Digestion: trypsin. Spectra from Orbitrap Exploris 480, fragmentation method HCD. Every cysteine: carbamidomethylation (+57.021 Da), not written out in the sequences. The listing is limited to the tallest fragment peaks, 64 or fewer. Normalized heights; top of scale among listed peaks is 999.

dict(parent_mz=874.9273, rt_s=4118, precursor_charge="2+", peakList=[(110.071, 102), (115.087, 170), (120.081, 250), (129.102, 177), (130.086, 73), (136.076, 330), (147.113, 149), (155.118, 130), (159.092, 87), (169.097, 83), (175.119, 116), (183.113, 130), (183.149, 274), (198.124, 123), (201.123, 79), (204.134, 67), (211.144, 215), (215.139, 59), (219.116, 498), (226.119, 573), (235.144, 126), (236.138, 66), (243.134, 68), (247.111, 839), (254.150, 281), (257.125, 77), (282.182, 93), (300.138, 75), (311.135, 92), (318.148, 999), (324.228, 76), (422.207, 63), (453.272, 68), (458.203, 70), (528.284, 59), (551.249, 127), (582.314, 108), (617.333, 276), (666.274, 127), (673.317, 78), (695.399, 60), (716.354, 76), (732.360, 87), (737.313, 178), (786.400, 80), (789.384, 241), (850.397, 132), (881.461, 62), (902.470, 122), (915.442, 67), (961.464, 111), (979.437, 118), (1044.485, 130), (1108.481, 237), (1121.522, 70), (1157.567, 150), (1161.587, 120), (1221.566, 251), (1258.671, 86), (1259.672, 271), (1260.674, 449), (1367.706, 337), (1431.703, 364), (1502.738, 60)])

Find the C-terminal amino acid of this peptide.
Lysine, K.

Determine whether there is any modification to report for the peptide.
Modified: yes (oxidation on M1 and oxidation on M13).

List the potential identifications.
M[Oxidation]VAPIIEELADEM[Oxidation]AGK
Certainty: near certain

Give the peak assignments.
  129.102 y1-H2O+
  130.086 y1-NH3+
  147.113 y1+
  169.097 internal AP
  183.113 b2-CH4SO+
  183.149 internal PI-CO
  204.134 y2+
  211.144 internal PI
  215.139 internal IE-CO
  219.116 a2+
  243.134 internal IE
  247.111 b2+
  254.150 b3-CH4SO+
  282.182 internal API
  300.138 b3-H2O+
  318.148 b3+
  324.228 internal PII
  422.207 y4+
  453.272 internal PIIE
  528.284 b5+
  551.249 y5+
  582.314 internal PIIEE
  666.274 y6+
  673.317 y7-CH4SO+
  695.399 internal PIIEEL
  716.354 y13++
  737.313 y7+
  786.400 y8-CH4SO+
  850.397 y8+
  915.442 y9-CH4SO+
  979.437 y9+
  1044.485 y10-CH4SO+
  1108.481 y10+
  1157.567 y11-CH4SO+
  1221.566 y11+
  1367.706 y13-CH4SO+
  1431.703 y13+
  1502.738 y14+
Likely also present: QGAAFLSIAASDPELMK (2+), giving b3+ 257.125, y5+ 617.333, y6+ 732.360, y9+ 961.464, y11+ 1161.587